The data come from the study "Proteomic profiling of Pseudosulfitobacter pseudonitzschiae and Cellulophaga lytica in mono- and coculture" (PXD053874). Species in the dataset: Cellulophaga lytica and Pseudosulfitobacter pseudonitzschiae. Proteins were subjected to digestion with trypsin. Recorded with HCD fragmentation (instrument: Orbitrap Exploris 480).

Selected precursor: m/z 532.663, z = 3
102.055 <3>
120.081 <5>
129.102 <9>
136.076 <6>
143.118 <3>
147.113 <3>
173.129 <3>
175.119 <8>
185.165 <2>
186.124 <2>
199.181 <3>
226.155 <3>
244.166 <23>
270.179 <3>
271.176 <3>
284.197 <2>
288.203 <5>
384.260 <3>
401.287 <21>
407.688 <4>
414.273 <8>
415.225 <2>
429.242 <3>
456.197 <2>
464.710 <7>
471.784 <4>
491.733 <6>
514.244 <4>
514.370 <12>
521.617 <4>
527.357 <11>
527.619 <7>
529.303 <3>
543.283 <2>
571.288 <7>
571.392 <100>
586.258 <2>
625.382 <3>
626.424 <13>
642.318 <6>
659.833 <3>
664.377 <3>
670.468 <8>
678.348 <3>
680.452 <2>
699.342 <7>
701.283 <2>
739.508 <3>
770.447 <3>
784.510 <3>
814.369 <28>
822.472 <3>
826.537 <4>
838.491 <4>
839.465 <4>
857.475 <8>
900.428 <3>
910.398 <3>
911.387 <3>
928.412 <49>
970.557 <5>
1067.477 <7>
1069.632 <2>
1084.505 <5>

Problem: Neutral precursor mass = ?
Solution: Mass (neutral) 1594.967 Da, computed as (m/z − 1.00728) × 3.

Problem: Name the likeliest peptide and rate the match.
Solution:
#1 KVKVDAESIVIGIPK (confidence 99%)

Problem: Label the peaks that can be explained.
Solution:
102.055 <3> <Imm-E>
120.081 <5> <unassigned>
129.102 <9> <y1-H2O>
136.076 <6> <unassigned>
143.118 <3> <unassigned>
147.113 <3> <y1>
173.129 <3> <unassigned>
175.119 <8> <unassigned>
185.165 <2> <unassigned>
186.124 <2> <unassigned>
199.181 <3> <unassigned>
226.155 <3> <y2-H2O>
244.166 <23> <y2>
270.179 <3> <unassigned>
271.176 <3> <unassigned>
284.197 <2> <unassigned>
288.203 <5> <unassigned>
384.260 <3> <unassigned>
401.287 <21> <unassigned>
407.688 <4> <unassigned>
414.273 <8> <y4>
415.225 <2> <unassigned>
429.242 <3> <b8^2>
456.197 <2> <unassigned>
464.710 <7> <unassigned>
471.784 <4> <unassigned>
491.733 <6> <unassigned>
514.244 <4> <unassigned>
514.370 <12> <unassigned>
521.617 <4> <unassigned>
527.357 <11> <y5>
527.619 <7> <unassigned>
529.303 <3> <unassigned>
543.283 <2> <unassigned>
571.288 <7> <unassigned>
571.392 <100> <unassigned>
586.258 <2> <unassigned>
625.382 <3> <unassigned>
626.424 <13> <y6>
642.318 <6> <unassigned>
659.833 <3> <unassigned>
664.377 <3> <unassigned>
670.468 <8> <unassigned>
678.348 <3> <unassigned>
680.452 <2> <unassigned>
699.342 <7> <unassigned>
701.283 <2> <unassigned>
739.508 <3> <y7>
770.447 <3> <b7>
784.510 <3> <unassigned>
814.369 <28> <unassigned>
822.472 <3> <unassigned>
826.537 <4> <y8>
838.491 <4> <unassigned>
839.465 <4> <b8-H2O>
857.475 <8> <b8>
900.428 <3> <unassigned>
910.398 <3> <unassigned>
911.387 <3> <unassigned>
928.412 <49> <unassigned>
970.557 <5> <b9>
1067.477 <7> <unassigned>
1069.632 <2> <b10>
1084.505 <5> <unassigned>